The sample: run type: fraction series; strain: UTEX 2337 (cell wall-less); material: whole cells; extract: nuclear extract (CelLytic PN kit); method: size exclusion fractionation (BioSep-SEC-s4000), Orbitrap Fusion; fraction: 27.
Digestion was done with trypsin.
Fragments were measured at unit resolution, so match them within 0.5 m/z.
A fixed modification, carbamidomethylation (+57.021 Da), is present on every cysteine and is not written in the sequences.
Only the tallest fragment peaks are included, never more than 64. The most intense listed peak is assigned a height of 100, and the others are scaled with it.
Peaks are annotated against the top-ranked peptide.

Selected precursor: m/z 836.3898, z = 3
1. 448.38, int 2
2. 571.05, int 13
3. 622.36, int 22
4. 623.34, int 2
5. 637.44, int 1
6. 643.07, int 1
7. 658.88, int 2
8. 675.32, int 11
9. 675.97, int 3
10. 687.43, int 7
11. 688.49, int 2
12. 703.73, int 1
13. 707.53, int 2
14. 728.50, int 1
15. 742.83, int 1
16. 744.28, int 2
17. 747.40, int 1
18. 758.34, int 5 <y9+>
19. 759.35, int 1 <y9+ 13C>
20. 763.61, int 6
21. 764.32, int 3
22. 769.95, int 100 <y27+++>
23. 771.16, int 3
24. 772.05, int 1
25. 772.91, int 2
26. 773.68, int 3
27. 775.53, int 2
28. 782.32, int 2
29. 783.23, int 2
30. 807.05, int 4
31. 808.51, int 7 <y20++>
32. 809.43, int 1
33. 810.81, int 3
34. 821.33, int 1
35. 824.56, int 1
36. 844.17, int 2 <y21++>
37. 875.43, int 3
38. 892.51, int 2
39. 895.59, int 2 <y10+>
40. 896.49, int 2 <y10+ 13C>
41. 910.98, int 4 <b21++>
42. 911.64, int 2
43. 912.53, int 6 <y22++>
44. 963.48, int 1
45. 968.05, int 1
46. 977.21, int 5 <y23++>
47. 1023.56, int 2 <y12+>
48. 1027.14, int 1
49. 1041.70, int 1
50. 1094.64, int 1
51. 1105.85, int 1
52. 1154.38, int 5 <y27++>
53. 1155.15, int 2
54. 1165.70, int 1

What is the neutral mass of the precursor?
M = (m/z − 1.00728) × 3 = 2506.148 Da.

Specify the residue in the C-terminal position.
R = arginine.

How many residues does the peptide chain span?
29 residues.

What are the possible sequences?
AEPGAEEHAAGGGHAAAGAHAGAGNAAAR
P(correct): 99%